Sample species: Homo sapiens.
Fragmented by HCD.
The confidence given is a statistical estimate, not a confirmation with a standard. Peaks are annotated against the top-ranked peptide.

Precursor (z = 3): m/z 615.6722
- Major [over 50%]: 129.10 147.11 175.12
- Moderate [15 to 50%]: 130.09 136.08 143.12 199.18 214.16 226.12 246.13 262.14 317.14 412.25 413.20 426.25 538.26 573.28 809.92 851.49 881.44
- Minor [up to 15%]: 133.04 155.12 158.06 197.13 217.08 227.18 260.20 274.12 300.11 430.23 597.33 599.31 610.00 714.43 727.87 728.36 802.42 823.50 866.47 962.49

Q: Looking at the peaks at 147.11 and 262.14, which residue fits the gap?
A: Observed difference: 115.03. Matching residue: aspartate (D). Residue mass: 115.03.

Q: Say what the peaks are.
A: 147.11 (y1 +K), 262.14 (y2 +D), 538.26 (y4 +FE), 881.44 (y7 +TNK), 809.92 (y13²⁺), 866.47 (y14²⁺ +L), 227.18 (b2 +IL), 714.43 (b6), 851.49 (b7 +H), 426.25 (b7²⁺), 129.10 (y1-H2O), 130.09 (y1-NH3), 727.87 (y12-NH3²⁺), 199.18 (a2), 823.50 (a7), 610.00 (prec-NH3³⁺), 728.36 (y12-NH3²⁺ M+1)

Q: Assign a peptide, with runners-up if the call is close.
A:
* ILFRPSHLTNKFEDK (confidence 0.99)

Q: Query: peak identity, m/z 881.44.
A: The peak at m/z 881.44 is the ion y7, which here means the last 7 residues (TNKFEDK), charge 1+.

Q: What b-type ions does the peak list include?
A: b2, b6 and b7.